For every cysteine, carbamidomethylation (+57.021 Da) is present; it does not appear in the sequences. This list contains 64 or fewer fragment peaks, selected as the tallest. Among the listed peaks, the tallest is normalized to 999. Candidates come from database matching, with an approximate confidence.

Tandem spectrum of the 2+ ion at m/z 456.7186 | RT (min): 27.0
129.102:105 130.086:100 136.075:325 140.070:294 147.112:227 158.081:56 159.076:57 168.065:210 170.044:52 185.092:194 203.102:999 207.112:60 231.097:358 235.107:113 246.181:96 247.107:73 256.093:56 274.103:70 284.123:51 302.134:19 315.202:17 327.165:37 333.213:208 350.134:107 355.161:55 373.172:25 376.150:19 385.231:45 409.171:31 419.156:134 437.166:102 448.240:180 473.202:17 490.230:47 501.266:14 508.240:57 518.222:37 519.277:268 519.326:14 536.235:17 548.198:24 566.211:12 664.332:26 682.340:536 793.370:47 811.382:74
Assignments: 147.11 (y1), 246.18 (y2), 448.24 (y4), 682.34 (y6), 811.38 (y7), 231.10 (b2), 302.13 (b3), 129.10 (y1-H2O), 130.09 (y1-NH3), 664.33 (y6-H2O), 793.37 (y7-H2O), 284.12 (b3-H2O), 203.10 (a2), 207.11 (internal-AY-CO), 235.11 (internal-AY), 437.17 (internal-AYSD), 136.08 (imm. Y)
Match: TEAYSDVK - 95%
Elemental formula: C39H61N9O16
Monoisotopic mass: 911.4236 Da
Intensity explained: 60%
Backbone bonds with an ion: 6 of 7
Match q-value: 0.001
Protein: Potassium channel tetramerisation domain containing 10 (Kctd10, S4R2A3)
Protein positions: 93-100
Stretches of unproven order: S5-D6

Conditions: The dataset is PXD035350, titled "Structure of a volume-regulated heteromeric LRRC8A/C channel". The study covers Homo sapiens and Mus musculus. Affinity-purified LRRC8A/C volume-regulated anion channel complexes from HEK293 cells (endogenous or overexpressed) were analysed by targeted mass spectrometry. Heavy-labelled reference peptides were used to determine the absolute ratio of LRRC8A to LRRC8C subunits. Proteins were digested with trypsin. The measurements were made on Orbitrap Exploris 480.